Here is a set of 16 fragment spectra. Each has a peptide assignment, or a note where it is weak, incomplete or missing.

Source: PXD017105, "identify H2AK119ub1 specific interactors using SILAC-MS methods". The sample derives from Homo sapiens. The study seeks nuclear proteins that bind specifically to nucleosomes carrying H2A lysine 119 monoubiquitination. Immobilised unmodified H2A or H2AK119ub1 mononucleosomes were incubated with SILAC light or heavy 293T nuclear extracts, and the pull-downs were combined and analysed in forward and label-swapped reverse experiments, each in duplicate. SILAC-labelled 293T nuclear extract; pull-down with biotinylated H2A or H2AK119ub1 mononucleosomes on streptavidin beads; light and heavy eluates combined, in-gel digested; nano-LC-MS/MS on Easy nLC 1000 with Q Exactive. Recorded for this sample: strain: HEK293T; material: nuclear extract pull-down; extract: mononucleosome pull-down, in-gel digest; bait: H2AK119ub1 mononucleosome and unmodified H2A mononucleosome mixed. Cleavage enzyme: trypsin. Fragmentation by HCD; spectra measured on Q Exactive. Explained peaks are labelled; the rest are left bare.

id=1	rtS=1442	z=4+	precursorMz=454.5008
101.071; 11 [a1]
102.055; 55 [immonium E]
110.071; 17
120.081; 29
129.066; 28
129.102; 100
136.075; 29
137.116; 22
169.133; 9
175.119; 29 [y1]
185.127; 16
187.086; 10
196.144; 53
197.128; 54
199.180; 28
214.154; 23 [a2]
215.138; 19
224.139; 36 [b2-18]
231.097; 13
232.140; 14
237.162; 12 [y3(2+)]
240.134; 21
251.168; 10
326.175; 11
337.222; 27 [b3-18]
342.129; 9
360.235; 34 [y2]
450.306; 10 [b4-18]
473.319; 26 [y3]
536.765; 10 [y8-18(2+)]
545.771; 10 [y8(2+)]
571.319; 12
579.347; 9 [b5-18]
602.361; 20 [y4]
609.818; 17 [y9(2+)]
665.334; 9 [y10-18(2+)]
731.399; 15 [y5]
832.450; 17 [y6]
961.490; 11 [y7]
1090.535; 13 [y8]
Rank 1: QIILEKEETEELK[+57.0215]R [moderate]

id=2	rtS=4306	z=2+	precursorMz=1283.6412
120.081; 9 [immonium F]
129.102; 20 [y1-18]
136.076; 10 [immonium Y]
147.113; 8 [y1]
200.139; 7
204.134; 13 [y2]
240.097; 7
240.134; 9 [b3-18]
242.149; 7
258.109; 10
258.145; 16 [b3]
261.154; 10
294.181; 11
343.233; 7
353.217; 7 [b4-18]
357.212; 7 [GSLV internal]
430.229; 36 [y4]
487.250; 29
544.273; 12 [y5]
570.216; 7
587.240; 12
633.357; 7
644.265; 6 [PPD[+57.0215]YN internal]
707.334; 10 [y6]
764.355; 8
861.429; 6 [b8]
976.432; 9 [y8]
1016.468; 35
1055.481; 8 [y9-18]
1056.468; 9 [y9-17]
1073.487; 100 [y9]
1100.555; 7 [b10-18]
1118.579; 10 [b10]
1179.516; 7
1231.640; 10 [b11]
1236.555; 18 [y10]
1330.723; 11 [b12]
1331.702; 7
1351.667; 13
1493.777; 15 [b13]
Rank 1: LGSLVDEFKELVYPPD[+57.0215]YNPEGK [moderate]

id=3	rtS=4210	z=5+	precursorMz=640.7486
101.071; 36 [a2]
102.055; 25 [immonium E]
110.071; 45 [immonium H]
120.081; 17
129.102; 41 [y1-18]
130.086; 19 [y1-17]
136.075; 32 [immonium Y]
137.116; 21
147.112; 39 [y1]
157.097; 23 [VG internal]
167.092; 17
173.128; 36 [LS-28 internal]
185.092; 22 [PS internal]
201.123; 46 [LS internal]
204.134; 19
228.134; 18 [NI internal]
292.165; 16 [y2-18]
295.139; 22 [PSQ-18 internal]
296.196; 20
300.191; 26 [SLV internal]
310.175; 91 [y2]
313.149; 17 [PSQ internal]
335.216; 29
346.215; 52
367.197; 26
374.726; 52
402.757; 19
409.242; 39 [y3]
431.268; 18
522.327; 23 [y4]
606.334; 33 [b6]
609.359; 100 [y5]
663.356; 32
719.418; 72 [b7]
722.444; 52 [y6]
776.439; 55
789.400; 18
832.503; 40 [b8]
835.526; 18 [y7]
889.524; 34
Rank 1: AGLLHNILPSQSTDLH[+57.0215]HSVGTELLSLVYK [very low]; or AGLLHNILPSQSTDLHH[+57.0215]SVGTELLSLVYK [very low]; or AGLLHNILPSQSTD[+57.0215]LHHSVGTELLSLVYK [very low]; or AGLLHNILPSQSTDLHHSVGTE[+57.0215]LLSLVYK [very low]

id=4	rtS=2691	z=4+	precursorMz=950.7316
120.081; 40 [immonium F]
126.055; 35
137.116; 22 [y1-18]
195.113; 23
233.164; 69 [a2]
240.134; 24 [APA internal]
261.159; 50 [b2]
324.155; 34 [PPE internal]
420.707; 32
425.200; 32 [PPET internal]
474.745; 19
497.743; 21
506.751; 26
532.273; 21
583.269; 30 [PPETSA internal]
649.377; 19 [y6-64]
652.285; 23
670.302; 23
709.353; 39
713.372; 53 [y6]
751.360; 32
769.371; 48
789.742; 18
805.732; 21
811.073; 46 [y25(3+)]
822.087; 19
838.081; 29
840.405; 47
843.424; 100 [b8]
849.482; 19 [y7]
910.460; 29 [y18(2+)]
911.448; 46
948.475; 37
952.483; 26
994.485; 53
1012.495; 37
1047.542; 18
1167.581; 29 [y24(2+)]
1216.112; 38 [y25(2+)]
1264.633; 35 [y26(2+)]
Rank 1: IFPPETSASVAATPPPSTASAPAAVNSSASADK[+8.0142]PLSNM[+15.9949]K[+8.0142] [low]

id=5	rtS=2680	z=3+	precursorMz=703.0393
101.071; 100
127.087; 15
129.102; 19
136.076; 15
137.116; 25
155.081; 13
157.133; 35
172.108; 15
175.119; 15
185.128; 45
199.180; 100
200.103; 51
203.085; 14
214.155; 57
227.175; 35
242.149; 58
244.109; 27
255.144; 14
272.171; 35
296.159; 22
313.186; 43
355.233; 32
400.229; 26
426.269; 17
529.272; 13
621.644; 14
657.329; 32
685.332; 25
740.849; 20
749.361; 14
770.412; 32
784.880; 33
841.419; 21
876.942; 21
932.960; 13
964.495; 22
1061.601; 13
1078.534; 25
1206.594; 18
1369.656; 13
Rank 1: unknown

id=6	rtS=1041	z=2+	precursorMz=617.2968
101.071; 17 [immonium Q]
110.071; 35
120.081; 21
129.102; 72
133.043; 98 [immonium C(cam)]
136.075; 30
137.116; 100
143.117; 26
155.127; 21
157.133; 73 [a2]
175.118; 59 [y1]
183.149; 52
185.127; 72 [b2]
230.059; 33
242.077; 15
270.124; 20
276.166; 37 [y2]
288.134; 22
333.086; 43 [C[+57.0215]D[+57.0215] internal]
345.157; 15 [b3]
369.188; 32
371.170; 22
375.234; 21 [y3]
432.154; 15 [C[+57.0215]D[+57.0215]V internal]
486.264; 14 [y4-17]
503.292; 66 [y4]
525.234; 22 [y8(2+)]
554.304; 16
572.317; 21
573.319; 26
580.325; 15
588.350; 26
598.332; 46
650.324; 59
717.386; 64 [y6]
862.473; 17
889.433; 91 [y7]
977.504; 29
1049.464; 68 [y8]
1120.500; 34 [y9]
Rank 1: LAC[+57.0215]D[+57.0215]VDQVTR [moderate]

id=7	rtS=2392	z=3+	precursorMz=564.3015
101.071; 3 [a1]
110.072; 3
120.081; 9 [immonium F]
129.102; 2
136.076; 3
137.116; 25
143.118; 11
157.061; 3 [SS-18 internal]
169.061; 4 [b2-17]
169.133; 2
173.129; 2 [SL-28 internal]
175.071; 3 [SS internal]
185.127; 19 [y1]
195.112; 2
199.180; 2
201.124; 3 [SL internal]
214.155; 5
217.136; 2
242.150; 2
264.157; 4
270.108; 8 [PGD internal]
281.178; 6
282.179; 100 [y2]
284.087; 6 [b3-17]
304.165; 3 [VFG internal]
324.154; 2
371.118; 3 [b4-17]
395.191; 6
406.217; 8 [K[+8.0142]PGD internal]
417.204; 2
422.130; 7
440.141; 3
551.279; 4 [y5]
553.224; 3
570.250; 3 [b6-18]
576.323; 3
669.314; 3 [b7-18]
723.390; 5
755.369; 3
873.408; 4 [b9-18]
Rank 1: QGDSSLVFGIK[+8.0142]PGDPR[+10.0083] [low]

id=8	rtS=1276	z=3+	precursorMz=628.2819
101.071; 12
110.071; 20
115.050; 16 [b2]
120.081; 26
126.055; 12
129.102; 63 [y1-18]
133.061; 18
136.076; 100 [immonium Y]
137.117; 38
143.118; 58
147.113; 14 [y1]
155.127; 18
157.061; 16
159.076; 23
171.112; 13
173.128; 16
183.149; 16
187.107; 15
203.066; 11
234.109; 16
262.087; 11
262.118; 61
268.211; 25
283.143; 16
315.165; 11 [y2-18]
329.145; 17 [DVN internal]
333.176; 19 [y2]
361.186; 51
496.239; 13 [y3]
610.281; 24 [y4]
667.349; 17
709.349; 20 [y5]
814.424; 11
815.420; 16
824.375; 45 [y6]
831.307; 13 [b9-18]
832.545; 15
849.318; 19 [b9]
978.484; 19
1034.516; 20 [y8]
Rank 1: GGSDDSSKDPIDVNYE[+57.0215]K [high]
Monoisotopic mass: 1881.8228 Da
Taxon: Homo sapiens

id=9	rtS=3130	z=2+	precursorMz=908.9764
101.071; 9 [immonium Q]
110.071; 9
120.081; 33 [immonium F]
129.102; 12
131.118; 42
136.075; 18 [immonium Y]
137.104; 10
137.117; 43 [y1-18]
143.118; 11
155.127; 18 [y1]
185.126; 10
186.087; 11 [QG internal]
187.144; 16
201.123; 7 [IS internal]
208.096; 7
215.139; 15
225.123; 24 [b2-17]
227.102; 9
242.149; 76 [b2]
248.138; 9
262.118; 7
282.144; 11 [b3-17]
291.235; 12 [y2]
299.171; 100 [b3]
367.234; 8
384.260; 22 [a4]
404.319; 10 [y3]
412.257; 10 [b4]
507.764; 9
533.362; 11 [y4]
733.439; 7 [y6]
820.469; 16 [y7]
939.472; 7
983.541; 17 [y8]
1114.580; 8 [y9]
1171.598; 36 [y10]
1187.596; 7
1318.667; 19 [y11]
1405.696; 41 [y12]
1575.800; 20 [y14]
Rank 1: LQGISFGMYSAEELK[+8.0142]K[+8.0142] [very high]
Monoisotopic mass: 1815.9412 Da
Taxon: Homo sapiens

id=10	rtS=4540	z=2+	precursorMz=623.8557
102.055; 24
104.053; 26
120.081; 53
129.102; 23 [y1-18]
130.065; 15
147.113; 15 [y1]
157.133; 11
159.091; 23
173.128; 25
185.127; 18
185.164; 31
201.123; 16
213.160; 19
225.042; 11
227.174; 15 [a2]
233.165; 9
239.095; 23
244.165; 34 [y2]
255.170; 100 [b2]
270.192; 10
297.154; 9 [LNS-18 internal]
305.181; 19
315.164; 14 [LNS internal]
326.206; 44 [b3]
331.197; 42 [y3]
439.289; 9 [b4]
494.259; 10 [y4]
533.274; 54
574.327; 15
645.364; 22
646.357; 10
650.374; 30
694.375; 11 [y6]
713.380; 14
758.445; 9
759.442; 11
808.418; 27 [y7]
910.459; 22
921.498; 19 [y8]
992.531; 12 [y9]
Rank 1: [+27.9949]-LLALNSLYSPK [high]
Monoisotopic mass: 1245.6969 Da
Taxon: Homo sapiens

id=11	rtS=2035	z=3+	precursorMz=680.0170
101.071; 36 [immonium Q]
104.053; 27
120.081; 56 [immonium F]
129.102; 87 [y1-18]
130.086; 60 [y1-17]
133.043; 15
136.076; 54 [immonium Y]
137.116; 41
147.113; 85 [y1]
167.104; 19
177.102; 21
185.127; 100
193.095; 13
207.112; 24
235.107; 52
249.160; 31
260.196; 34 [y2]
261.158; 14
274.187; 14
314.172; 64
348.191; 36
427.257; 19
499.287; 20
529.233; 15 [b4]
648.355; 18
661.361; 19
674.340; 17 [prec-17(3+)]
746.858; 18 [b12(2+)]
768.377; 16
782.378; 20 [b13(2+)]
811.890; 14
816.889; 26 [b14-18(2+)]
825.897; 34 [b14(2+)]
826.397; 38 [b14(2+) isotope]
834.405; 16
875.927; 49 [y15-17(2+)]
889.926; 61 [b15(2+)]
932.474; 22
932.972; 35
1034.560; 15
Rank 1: NREELGFRPE[+14.0157]YSASQLK [very low]; or NREELGFR[+14.0157]PEYSASQLK [very low]

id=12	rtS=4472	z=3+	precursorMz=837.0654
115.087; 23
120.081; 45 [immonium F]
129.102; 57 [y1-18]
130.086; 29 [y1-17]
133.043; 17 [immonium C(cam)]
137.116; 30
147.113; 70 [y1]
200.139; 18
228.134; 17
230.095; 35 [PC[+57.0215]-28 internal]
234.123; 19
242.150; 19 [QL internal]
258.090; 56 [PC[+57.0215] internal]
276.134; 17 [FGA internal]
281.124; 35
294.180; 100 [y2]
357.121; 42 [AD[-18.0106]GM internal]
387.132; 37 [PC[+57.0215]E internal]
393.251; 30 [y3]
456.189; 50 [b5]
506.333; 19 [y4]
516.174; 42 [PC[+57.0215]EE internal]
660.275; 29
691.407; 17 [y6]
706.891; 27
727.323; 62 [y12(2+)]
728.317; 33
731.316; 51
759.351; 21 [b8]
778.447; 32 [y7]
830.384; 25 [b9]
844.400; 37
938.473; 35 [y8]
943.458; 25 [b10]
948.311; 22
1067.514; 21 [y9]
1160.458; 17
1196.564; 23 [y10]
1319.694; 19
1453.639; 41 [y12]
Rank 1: VAD[-18.0106]GMVFGALLPC[+57.0215]EEC[+57.0215]SGQLVFK [moderate]

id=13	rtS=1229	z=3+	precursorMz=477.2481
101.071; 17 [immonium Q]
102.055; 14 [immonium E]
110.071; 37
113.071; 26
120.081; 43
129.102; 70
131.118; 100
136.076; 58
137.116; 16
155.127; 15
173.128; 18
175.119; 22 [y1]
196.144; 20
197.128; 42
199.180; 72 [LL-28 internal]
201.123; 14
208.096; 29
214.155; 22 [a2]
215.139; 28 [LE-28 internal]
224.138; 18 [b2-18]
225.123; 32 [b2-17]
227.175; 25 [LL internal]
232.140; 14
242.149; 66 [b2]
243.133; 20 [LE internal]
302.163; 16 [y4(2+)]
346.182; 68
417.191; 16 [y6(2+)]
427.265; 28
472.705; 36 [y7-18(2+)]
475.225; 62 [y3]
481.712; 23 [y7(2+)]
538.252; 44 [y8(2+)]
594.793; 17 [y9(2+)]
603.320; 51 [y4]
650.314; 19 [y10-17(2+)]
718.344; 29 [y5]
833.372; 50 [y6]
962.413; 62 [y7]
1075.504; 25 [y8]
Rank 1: LQLLEDDKE[+57.0215]NR [very low]

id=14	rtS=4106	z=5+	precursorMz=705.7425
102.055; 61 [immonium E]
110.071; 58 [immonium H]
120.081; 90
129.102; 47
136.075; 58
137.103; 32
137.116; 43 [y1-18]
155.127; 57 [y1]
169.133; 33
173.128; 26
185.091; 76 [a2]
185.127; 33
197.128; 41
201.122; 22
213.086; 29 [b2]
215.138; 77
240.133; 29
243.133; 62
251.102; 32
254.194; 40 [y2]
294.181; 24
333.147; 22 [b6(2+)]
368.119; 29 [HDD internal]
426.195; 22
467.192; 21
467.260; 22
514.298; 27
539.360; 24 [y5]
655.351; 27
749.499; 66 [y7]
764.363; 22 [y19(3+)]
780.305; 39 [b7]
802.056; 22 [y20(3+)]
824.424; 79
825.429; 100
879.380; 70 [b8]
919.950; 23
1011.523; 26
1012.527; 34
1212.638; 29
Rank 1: DPTVHDDVLELEMDELNR[+10.0083]HEC[+57.0215]M[+15.9949]APLTALVK[+8.0142] [low]; or DPTVHDDVLELEM[+15.9949]DELNR[+10.0083]HEC[+57.0215]MAPLTALVK[+8.0142] [very low]
Taxon: Homo sapiens

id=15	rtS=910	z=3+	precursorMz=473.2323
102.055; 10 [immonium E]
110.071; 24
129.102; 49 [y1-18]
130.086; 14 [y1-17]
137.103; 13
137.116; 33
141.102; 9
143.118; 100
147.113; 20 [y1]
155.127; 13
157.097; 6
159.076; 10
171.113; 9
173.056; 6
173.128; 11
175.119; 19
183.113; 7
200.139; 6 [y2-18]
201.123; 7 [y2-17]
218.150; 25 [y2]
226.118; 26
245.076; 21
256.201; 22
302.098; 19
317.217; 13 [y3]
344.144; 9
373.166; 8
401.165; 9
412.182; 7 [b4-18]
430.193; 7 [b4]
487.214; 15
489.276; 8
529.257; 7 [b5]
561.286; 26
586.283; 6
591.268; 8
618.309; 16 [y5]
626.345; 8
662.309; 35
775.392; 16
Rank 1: KGDEVDGVD[+57.0215]EVAK [very low]; or KGDEVDGVDE[+57.0215]VAK [very low]; or KGDEVD[+57.0215]GVDEVAK [very low]; or [+57.0215]-KGDEVDGVDEVAK [very low]

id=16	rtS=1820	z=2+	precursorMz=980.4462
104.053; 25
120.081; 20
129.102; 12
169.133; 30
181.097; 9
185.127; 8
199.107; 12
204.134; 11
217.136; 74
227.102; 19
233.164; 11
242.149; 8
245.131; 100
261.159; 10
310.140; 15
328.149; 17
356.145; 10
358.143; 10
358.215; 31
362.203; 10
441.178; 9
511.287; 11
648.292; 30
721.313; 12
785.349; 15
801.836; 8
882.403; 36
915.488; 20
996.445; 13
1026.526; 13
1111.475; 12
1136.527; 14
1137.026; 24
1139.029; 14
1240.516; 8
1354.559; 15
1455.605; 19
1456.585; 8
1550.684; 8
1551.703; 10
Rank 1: no confident match